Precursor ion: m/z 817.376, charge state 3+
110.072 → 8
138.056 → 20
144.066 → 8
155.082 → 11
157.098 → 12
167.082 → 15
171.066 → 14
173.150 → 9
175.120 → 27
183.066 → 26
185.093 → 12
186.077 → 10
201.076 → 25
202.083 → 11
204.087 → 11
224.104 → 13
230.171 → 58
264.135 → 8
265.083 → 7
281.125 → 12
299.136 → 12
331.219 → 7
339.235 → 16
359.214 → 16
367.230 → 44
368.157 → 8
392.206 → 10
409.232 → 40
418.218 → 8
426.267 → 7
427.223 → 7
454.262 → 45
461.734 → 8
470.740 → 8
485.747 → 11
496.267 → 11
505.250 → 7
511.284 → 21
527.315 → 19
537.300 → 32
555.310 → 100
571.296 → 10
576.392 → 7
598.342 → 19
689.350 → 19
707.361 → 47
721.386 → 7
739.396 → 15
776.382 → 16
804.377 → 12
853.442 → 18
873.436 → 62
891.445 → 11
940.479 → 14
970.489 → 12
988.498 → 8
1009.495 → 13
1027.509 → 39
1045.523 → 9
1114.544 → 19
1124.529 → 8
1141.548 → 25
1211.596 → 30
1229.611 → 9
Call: (+229.16)-HSTPSNSSNPSGPPS(+79.97)PNSPHR [very likely]; or (+229.16)-HSTPSNSSNPS(+79.97)GPPSPNSPHR [long shot]; or (+229.16)-HSTPSNSSNPSGPPSPNS(+79.97)PHR [long shot]
Localization is not certain.
Monoisotopic mass: 2449.0975 Da
Intensity explained: 76%
Backbone bonds with an ion: 12 of 20
Protein match: Serine/threonine-protein kinase MRCK beta (Cdc42bpb, Q7TT50)
Protein's organism: Mus musculus
Neutral mass: 2449.106 Da
Residues whose order the peaks leave open: P4-S5, P10-S15, P16-N17, P19-H20
Peak assignments (first sequence): Imm-H (110.072), int(GP) (155.082), int(PS-CO) (157.098), int(PS-H2O) (167.082), y(1) (175.120), int(PS) (185.093), int(SN) (202.083), cleaved tag (230.171), int(PSN-H2O) (281.125), int(PSN) (299.136), a(1) (339.235), b(1) (367.230), y(3)-NH3 (392.206), y(3) (409.232), b(6)-H2O 2+ (418.218), a(2) (426.267), b(6) 2+ (427.223), b(2) (454.262), b(7)-H2O 2+ (461.734), b(7) 2+ (470.740), y(9)-H3PO4 2+ (485.747), y(4) (496.267), b(8)-H2O 2+ (505.250), a(3) (527.315), b(3)-H2O (537.300), b(3) (555.310), y(6)-H2O (689.350), y(6) (707.361), b(5)-H2O (721.386), b(5) (739.396), y(7)-H3PO4 (776.382), b(6) (853.442), y(8)-H3PO4 (873.436), b(7) (940.479), y(9)-H3PO4 (970.489), b(8)-H2O (1009.495), b(8) (1027.509), y(11)-H3PO4 (1114.544), b(9)-NH3 (1124.529), b(9) (1141.548), y(12)-H3PO4 (1211.596)

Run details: This one is from Mus musculus. The sample: strain: C57BL/6J; material: pancreatic islets.